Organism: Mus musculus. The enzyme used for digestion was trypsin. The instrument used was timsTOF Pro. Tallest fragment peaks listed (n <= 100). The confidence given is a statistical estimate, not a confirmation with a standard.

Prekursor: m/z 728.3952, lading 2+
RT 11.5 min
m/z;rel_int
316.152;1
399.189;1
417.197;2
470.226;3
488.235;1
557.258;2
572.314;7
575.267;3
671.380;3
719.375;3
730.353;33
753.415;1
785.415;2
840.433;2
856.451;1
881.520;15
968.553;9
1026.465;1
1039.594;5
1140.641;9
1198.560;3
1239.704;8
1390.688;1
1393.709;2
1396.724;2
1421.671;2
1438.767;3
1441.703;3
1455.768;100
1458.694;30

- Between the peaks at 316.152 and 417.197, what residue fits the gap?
  The residue matching the gap of 101.045 is threonine (T), residue mass 101.048.

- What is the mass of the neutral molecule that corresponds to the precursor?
  1454.776 Da [(m/z − 1.00728) × 2].

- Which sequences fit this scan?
  SEVTASPLVGPDRK
Conf.: 99%
Lower-ranked matches: none

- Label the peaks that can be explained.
  881.520 -> y8 | 1140.641 -> y11 | 968.553 -> y9 | 1239.704 -> y12 | 572.314 -> y5 | 1039.594 -> y10 | 470.226 -> b5-H2O | 671.380 -> y6 | 575.267 -> b6 | 557.258 -> b6-H2O | 417.197 -> b4 | 488.235 -> b5 | 316.152 -> b3 | 399.189 -> b4-H2O

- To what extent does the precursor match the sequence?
  That is an error of +2.0 ppm, since the calculated m/z is 728.3937.

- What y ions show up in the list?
  y5, y6, y8, y9, y10, y11 and y12.

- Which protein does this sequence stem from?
  Serine/threonine-protein kinase MARK1 (Mark1, Q8VHJ5), residues 470 to 483.

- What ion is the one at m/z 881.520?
  That's y8 at m/z 881.520, in other words the last 8 residues (PLVGPDRK), charge 1+.